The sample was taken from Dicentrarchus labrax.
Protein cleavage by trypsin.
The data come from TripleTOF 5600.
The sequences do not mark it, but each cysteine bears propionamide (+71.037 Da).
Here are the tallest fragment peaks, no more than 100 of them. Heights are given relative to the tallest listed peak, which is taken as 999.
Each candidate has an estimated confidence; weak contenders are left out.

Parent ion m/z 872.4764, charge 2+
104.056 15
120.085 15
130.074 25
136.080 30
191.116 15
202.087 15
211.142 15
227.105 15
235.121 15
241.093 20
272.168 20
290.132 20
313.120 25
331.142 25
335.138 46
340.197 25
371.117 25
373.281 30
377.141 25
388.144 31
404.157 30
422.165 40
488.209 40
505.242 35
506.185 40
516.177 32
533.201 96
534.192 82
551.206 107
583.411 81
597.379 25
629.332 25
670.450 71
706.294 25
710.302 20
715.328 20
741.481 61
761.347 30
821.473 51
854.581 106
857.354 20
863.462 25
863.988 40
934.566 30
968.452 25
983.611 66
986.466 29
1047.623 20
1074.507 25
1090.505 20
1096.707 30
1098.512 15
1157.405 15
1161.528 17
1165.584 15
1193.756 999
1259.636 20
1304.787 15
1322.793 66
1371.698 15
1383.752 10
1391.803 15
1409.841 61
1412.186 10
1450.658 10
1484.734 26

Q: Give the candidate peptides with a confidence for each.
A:
#1 YGNSEPLELASPILIK, probability 0.99

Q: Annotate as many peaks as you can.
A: 1193.756 y11, 551.206 b5, 854.581 y8, 533.201 b5-H2O, 534.192 b5-NH3, 583.411 y5, 670.450 y6, 983.611 y9, 1322.793 y12, 741.481 y7, 1409.841 y13, 335.138 b3, 422.165 b4, 388.144 internal GNSE, 373.281 y3, 404.157 b4-H2O, 761.347 b7, 1096.707 y10, 986.466 b9-NH3, 1484.734 b14, 597.379 y11^2+, 863.462 p-H2O^2+, 1074.507 b10, 1161.528 b11, 211.142 internal PL, 1304.787 y12-H2O, 1371.698 b13, 1391.803 y13-H2O

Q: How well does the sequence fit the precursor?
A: The calculated m/z equals 872.4800; accordingly, the error equals -4.1 ppm.